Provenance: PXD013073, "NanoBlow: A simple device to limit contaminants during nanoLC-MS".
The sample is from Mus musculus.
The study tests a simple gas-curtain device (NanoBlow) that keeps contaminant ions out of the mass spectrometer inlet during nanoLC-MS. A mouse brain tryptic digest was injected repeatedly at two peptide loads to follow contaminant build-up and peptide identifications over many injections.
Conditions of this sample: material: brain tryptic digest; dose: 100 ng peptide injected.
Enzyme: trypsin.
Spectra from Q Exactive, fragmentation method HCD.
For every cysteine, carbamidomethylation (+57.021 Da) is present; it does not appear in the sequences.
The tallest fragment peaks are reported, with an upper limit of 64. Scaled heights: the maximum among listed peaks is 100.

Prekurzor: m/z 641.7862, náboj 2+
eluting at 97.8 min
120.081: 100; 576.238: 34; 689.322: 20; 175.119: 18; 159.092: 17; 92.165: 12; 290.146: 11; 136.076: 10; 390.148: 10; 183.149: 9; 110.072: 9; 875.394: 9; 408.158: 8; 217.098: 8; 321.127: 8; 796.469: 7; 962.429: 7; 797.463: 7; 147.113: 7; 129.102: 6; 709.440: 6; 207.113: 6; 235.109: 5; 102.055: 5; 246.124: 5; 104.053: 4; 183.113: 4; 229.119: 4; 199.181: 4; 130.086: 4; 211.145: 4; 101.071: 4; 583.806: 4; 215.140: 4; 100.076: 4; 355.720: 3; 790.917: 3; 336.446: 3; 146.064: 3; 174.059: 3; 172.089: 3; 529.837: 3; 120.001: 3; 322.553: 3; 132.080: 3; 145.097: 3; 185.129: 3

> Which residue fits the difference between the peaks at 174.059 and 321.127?
The spacing comes out at 147.068. That corresponds to phenylalanine (F), residue mass 147.068.

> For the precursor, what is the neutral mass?
With 1.00728 as the proton mass, (m/z − 1.00728) × 2 = 1281.558 Da.

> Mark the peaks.
  104.053 Imm-M
  120.081 Imm-F
  146.064 a1
  159.092 Imm-W
  174.059 b1
  175.119 y1
  207.113 internal FS-28
  217.098 internal FS-18
  235.109 internal FS
  290.146 y2
  321.127 b2
  390.148 b3-18
  408.158 b3
  576.238 y5
  689.322 y6
  875.394 y7
  962.429 y8

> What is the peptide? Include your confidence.
(ac)-MFSWLGNDDR - 99%

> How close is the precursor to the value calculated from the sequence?
Referenced to the computed m/z of 641.7797, the error is +10.1 ppm.

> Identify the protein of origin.
EH domain-containing protein 3 (Ehd3, Q9QXY6), residues 1 to 10.

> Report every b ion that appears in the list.
b1, b2 and b3.

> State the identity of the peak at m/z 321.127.
That peak, m/z 321.127, is b2: the first 2 residues (MF), charge 1+.